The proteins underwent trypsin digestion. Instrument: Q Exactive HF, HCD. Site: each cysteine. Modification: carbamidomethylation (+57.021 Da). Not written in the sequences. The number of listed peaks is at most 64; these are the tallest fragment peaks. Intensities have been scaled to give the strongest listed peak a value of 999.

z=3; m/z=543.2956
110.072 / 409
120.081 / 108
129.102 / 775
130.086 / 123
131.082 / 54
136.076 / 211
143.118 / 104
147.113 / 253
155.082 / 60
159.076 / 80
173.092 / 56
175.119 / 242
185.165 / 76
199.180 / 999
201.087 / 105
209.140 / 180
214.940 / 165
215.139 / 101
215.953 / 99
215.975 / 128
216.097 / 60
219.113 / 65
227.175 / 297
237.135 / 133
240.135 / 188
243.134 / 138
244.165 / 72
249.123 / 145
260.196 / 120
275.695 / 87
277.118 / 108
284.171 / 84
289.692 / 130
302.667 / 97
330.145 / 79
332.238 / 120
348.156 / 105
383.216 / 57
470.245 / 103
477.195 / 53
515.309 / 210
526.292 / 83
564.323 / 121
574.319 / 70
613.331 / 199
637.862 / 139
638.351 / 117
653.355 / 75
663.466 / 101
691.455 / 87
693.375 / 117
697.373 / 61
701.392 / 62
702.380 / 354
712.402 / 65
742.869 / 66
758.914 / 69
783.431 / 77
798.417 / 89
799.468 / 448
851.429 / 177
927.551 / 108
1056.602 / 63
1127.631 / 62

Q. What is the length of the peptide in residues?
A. 15 residues.

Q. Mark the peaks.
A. 147.11 [y(1) +K] | 284.17 [y(2) +H] | 526.29 [y(4) +EL] | 613.33 [y(5) +S] | 712.40 [y(6) +V] | 783.43 [y(7) +A] | 159.08 [b(2) +AS] | 129.10 [y(1)-H2O] | 130.09 [y(1)-NH3] | 383.22 [y(7)-H2O^2+] | 131.08 [a(2)] | 110.07 [immonium H]

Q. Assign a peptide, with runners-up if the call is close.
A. ASKQEITSAVSELHK [high, 99%]